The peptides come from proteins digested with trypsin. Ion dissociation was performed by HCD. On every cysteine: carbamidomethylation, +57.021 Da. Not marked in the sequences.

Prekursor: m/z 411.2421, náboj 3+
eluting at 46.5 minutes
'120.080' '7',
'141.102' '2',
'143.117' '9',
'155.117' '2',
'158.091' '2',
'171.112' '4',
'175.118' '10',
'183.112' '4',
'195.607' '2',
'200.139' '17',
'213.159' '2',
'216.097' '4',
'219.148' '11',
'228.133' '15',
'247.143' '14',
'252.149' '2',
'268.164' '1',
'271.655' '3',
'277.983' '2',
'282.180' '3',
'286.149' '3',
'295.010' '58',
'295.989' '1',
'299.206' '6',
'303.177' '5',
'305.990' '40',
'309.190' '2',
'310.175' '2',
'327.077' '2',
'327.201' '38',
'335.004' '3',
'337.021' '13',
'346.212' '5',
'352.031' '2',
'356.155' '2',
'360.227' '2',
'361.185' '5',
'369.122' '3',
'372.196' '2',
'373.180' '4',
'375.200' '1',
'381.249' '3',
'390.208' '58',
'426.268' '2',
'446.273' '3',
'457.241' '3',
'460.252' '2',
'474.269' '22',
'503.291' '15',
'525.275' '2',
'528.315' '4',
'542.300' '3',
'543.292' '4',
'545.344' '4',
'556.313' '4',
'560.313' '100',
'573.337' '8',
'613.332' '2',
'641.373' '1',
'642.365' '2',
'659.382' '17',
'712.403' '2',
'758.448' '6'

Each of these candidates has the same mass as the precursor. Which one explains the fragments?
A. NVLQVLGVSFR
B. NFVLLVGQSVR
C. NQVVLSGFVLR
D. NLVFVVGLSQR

NLVFVVGLSQR, option D. Counting the matched b and y ions gives 2 for A, 4 for B, 2 for C and 13 for D.

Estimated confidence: 0.99
Fragment assignments: immonium F = 120.08; int. GL-CO = 143.12; y1-NH3 = 158.09; int. GL = 171.11; y1 = 175.12; y3 2+ = 195.61; a2 = 200.14; int. LV = 213.16; int. SQ = 216.10; int. VF-CO = 219.15; b2 = 228.13; int. VF = 247.14; y4 2+ = 252.15; y5-H2O 2+ = 271.66; y2-NH3 = 286.15; a3 = 299.21; y2 = 303.18; b3-H2O = 309.19; b3-NH3 = 310.18; b3 = 327.20; int. VFV = 346.21; int. LVF = 360.23; y3-H2O = 372.20; y3-NH3 = 373.18; y3 = 390.21; a4 = 446.27; b4-NH3 = 457.24; b4 = 474.27; y4 = 503.29; y5-H2O = 542.30; a5 = 545.34; b5-NH3 = 556.31; y5 = 560.31; b5 = 573.34; y6-H2O = 641.37; y6 = 659.38; b7-NH3 = 712.40; y7 = 758.45